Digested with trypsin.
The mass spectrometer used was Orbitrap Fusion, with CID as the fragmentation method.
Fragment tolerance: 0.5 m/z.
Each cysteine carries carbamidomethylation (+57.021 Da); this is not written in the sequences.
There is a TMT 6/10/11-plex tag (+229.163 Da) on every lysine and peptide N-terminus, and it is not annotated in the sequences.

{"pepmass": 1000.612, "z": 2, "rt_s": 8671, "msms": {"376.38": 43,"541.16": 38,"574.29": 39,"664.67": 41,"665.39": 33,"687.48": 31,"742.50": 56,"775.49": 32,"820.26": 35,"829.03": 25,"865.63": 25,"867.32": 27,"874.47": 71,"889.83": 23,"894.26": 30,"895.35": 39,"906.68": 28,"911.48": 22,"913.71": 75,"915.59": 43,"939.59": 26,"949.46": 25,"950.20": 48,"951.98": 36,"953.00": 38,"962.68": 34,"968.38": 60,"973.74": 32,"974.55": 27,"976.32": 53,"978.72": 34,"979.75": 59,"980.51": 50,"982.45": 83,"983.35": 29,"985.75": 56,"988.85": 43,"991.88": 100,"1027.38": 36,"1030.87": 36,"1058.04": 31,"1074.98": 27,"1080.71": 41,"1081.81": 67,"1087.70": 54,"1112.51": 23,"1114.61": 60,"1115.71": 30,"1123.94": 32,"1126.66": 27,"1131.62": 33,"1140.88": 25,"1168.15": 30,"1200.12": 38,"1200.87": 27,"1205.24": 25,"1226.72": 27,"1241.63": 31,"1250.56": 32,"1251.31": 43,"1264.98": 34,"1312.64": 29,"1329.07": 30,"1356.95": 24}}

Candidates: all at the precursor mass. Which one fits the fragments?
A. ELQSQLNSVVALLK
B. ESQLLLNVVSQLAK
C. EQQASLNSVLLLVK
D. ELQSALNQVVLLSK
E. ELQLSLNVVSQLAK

(B)
The number of matched b and y ions is 2 for A, 12 for B, 4 for C, 3 for D and 10 for E.

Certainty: very strong, 99%
Assignments:
y_1 376.38
b_3 574.29
b_4 687.48
y_5 775.49
y_6 874.47
b_6 913.71
y_7 973.74
prec-H2O 2+ 991.88
y_8 1087.70
b_8 1126.66
b_10 1312.64